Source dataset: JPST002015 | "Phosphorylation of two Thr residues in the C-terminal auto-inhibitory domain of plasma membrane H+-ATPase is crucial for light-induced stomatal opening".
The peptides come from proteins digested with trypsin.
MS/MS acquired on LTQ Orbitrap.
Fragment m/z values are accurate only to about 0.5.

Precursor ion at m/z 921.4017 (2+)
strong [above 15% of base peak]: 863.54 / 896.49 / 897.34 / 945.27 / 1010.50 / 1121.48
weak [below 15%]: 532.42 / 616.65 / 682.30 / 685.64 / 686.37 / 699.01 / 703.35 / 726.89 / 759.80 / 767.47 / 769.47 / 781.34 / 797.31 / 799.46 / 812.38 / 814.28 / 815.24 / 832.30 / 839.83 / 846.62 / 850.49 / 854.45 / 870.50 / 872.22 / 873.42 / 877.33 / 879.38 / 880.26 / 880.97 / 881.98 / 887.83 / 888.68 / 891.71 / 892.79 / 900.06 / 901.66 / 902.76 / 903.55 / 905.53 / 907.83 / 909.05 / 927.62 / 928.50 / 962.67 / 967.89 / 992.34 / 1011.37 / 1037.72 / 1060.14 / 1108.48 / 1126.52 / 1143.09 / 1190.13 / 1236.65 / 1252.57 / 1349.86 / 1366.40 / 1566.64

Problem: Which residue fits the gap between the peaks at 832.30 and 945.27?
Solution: Delta = 112.97; match: leucine or isoleucine (L/I) (residue mass 113.08).

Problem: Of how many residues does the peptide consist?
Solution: Peptide length = 16 residues.

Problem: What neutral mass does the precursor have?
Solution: 1840.789 Da, calculated as (m/z − 1.00728) × 2.

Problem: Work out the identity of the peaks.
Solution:
532.42: y_5
897.34: y_8 +PTS[Phospho]
1010.50: y_9 +I
1252.57: y_11 +IE
703.35: b_6
832.30: b_7 +E
945.27: b_8 +I
799.46: y_8-H3PO4
879.38: y_8-H2O
880.26: y_8-NH3
992.34: y_9-H2O
1121.48: y_10-H2O
686.37: b_6-NH3
814.28: b_7-H2O
815.24: b_7-NH3
872.22: precursor-H3PO4++
1011.37: y_9 13C

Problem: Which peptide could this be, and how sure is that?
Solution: DC[Carbamidomethyl]SLNIEIPTS[Phospho]PSSNK
Estimated confidence: fairly confident